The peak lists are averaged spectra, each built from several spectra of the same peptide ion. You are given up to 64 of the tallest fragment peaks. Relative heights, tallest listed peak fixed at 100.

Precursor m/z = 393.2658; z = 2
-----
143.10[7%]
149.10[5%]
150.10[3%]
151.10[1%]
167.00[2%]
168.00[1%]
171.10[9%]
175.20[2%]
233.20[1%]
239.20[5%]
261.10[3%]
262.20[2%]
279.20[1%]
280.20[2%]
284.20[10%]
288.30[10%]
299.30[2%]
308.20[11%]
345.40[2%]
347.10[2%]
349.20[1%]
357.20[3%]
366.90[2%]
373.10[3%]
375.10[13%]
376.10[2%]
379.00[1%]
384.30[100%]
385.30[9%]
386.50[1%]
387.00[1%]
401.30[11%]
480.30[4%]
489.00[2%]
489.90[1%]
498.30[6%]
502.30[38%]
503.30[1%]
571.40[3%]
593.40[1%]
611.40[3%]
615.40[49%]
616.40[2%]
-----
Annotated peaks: 175.20 y1, 288.30 y2, 401.30 y3, 502.30 y4, 615.40 y5, 308.20 y5 2+, 171.10 b2, 284.20 b3, 498.30 b5, 611.40 b6, 480.30 b5-H2O, 143.10 a2, 357.20 a4, 384.30 parent-H2O 2+, 503.30 y4 isotope, 616.40 y5 isotope
Putative peptide: GLLTILR
Posterior probability: 98%
Modifications: none
Elemental formula: C36H68N10O9
Matched intensity: 78%
Bond coverage: 5 of 6
Protein's organism: Schizosaccharomyces pombe

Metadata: Taxonomy: Schizosaccharomyces pombe. The experiment used CID for fragmentation. The fragment scans are low resolution (about ±0.5 m/z).